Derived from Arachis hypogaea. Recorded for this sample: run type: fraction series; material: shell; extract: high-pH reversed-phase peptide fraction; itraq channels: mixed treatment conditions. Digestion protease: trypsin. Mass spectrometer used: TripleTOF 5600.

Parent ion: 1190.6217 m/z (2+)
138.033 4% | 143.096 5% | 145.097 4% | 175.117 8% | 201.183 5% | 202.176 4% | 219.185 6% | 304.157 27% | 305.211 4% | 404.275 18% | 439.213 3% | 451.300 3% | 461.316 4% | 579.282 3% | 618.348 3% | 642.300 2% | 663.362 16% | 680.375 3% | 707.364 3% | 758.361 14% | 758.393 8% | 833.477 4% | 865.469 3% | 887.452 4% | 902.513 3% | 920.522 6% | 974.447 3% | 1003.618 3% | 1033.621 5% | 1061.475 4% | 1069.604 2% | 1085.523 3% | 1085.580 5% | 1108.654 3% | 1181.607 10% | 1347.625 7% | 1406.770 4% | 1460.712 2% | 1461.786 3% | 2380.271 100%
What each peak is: 175.117 = y1 +R, 304.157 = y2 +E, 758.361 = y6, 974.447 = y8 +SE, 1061.475 = y9 +S, 1347.625 = y13, 1460.712 = y14 +I, 404.275 = b1 +[iTRAQ8plex]-V, 663.362 = b4 +GSD, 833.477 = b6 +LG, 1406.770 = b13, 1181.607 = p-H2O^2, 305.211 = tag ion
Interpretation: [iTRAQ8plex]-VGSDLGSISGAASSEPLEDER [99%]
Share of listed intensity explained: 38% | Protein: RCK N-terminal domain-containing protein (Ahy_B02g057238, A0A445ABC6) | Position in protein: 122-142